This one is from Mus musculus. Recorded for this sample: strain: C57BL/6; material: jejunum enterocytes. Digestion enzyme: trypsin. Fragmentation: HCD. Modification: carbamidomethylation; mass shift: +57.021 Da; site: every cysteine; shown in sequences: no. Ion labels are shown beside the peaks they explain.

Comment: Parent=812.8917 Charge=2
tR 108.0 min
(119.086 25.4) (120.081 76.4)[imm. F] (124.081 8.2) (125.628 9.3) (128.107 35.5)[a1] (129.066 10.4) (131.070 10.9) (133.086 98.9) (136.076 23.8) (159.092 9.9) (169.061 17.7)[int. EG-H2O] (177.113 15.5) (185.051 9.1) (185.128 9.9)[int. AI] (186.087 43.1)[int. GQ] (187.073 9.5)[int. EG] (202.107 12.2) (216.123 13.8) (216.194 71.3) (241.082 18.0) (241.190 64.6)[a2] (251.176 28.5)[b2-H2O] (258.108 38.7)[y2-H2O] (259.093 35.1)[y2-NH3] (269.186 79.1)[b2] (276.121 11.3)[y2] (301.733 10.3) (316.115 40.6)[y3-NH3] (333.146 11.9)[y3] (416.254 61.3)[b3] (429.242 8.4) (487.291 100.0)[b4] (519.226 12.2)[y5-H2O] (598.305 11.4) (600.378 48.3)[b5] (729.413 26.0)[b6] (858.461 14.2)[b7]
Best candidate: (+42.01)-LLFAIEETEGFGQE 0.90
Calculated monoisotopic mass: 1623.7668 Da
Error: +1.2 ppm
Intensity explained: 68%
Cleavages seen: 8 of 13
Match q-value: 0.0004
Observed mass: 1623.769 Da